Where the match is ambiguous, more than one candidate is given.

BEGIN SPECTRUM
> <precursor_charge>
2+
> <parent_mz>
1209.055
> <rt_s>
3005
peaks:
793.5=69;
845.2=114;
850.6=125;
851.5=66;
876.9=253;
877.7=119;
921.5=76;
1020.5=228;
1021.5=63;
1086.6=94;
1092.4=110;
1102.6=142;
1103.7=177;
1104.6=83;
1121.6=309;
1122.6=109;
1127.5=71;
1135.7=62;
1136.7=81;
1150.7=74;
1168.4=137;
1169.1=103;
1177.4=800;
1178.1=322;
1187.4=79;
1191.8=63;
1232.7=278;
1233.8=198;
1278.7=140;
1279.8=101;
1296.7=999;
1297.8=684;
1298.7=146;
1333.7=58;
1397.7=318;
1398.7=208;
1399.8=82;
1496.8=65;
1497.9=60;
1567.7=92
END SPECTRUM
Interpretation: AYWEDGAQVTPPHDTGIM[Oxidation]DAVK [90%]
Modified residues: oxidation on M18
Molecular formula: C106H157N27O36S
Explained intensity: 58%
Bond coverage: 8 of 21
Taxon: Butyrivibrio fibrisolvens
Observed mass: 2416.095 Da
Assigned peaks:
* 1296.7 = y(12)
* 1297.8 = y(12) iso1
* 1397.7 = y(13)
* 1121.6 = b(10)
* 1020.5 = b(9)
* 1398.7 = y(13) iso1
* 1103.7 = b(10)-H2O
* 1102.6 = y(10)
* 1278.7 = y(12)-H2O
* 850.6 = y(8)
* 1092.4 = y(20)^2
* 1122.6 = b(10) iso1
* 1279.8 = y(12)-H2O iso1
* 1086.6 = b(20)^2
* 1567.7 = b(14)
* 921.5 = b(8)
* 793.5 = b(7)
* 851.5 = y(8) iso1
* 1496.8 = y(14)
* 1021.5 = b(9) iso1
* 1497.9 = y(14) iso1

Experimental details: Experimental condition: medium: YCFA medium. Digestion protease: trypsin. Acquired with CID fragmentation. Low-resolution MS/MS; allow 0.5 m/z on fragment masses.